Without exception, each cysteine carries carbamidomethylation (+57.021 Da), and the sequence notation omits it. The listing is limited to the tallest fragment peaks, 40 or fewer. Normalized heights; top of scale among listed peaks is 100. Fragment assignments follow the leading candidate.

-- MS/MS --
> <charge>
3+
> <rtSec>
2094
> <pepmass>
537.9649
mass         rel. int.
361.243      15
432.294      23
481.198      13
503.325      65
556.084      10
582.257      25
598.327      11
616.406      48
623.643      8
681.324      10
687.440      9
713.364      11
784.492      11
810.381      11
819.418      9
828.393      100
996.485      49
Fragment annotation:
ion	m/z
y3 +LTK	361.243
y5 +AA	503.325
y6 +I	616.406
y7 +A	687.440
y8 +P	784.492
b5	598.327
b6 +D	713.364
b7 +D	828.393
b9 +PA	996.485
b7-H2O	810.381
ID: FVTHIDDPAIAALTK
Match probability: 99%
Molecular formula: C74H118N18O22 | Monoisotopic mass: 1610.8668 Da | Mass error: +3.8 ppm

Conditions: The analysed material came from Arabidopsis thaliana. Experimental condition: strain: Col-0; time: 2.5 weeks growth; medium: soil, 16 hour photoperiod. enzyme=trypsin. The mass spectrometer used for acquisition was Q Exactive.